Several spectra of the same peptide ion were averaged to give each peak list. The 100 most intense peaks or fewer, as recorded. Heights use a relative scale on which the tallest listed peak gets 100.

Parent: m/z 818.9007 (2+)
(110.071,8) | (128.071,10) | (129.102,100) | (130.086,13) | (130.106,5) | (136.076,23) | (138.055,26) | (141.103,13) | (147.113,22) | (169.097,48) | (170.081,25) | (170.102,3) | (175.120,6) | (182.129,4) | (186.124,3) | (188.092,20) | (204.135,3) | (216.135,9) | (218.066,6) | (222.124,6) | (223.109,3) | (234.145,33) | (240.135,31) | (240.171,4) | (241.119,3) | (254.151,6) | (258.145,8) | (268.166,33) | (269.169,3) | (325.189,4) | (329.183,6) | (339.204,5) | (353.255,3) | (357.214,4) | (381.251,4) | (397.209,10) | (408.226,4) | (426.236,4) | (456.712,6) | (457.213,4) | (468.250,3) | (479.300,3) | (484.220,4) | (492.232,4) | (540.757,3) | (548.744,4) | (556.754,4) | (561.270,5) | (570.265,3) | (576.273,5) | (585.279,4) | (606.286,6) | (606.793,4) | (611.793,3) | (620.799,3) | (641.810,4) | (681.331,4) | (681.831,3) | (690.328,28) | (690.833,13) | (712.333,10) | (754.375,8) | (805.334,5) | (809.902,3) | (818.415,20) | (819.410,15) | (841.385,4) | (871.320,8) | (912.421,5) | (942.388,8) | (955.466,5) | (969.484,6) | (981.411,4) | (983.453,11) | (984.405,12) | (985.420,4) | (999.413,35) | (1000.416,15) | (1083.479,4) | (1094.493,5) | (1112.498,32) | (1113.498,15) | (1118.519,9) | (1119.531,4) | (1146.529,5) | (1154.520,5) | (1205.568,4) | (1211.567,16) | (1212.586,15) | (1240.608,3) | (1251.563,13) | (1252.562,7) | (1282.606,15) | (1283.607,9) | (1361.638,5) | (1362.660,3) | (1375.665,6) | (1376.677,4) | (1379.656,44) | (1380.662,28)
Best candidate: EKPAVLGHDEAAYSK with a sodium ion in place of a proton (+21.982 Da) (unlocalised)
Estimated probability: 99%
Source protein: Peptidoglycan-associated lipoprotein (pal, P0A912); Organism: Escherichia coli
Annotated peaks: 147.113 y1 +K, 234.145 y2 +S, 397.209 y3 +Y, 468.250 y4 +A, 805.334 y7 +D[+21.9819]EA, 942.388 y8 +H, 999.413 y9 +G, 1112.498 y10 +L, 556.754 y10++, 1211.567 y11 +V, 606.286 y11++, 1282.606 y12 +A, 641.810 y12++, 1379.656 y13 +P, 690.328 y13++, 754.375 y14++ +K, 258.145 b2 +EK, 426.236 b4 +PA, 969.484 b9, 585.279 b11++ +EA, 1240.608 b12 +A, 620.799 b12++, 129.102 y1-H2O, 130.086 y1-NH3, 216.135 y2-H2O, 981.411 y9-H2O, 1094.493 y10-H2O, 1361.638 y13-H2O, 681.331 y13-H2O++, 240.135 b2-H2O, 241.119 b2-NH3, 408.226 b4-H2O, 339.204 b7-H2O++, 540.757 b10-H2O++, 576.273 b11-H2O++, 611.793 b12-H2O++, 1212.586 a12, 809.902 parent-H2O++, 141.103 internal PA-CO, 169.097 internal PA, 268.166 internal PAV, 381.251 internal PAVL, 110.071 H immonium, 136.076 Y immonium, 130.106 y1-H2O M+1, 170.102 internal PA M+1, 269.169 internal PAV M+1, 606.793 y11++ M+1, 681.831 y13-H2O++ M+1, 690.833 y13++ M+1, 1000.416 y9 M+1, 1113.498 y10 M+1, 1283.607 y12 M+1, 1362.660 y13-H2O M+1, 1380.662 y13 M+1

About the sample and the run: The sample was taken from Escherichia coli. Note that fragmentation was by HCD.